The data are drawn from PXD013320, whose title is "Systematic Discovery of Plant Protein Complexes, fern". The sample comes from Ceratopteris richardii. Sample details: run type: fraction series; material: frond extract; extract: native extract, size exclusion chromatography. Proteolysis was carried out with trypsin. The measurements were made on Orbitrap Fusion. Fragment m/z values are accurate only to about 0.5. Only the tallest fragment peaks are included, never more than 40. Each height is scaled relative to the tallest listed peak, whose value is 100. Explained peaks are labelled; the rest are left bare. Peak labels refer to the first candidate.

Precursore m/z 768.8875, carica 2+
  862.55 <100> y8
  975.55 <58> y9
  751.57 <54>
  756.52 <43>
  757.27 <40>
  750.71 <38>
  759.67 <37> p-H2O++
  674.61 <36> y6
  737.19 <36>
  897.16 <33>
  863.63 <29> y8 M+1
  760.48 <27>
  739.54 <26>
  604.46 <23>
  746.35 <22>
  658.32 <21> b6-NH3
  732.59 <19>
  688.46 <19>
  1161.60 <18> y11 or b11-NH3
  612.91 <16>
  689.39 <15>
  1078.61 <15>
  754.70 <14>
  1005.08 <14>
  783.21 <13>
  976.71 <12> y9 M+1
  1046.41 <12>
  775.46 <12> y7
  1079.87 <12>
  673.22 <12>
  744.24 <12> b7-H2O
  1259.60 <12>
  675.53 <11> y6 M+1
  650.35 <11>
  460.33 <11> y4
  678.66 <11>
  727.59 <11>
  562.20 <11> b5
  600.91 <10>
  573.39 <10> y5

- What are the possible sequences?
  M(ox)NNDAISTTITAIR [confident]

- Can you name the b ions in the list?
  b5.

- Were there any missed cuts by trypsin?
  No missed cleavages.